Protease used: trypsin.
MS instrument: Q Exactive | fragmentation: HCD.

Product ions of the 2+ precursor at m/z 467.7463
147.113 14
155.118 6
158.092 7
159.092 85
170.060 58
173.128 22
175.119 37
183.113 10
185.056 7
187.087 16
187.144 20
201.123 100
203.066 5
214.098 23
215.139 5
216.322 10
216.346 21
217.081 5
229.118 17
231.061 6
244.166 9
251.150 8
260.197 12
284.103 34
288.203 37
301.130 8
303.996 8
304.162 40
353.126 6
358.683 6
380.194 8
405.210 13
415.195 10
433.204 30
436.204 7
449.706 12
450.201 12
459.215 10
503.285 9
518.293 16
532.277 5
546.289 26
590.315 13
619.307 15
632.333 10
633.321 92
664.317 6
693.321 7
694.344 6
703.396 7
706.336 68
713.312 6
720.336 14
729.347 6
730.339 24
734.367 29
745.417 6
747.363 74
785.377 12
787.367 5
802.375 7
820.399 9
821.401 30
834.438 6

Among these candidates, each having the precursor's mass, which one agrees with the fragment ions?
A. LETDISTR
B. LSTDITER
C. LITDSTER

Answer: B (LSTDITER). How many b and y ions match? 3 for A, 8 for B and 4 for C.

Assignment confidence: 99%
What each peak is:
158.092: y1-NH3
173.128: a2
175.119: y1
183.113: b2-H2O
201.123: b2
304.162: y2
358.683: y6-H2O²⁺
405.210: y3
518.293: y4
633.321: y5
734.367: y6
821.401: y7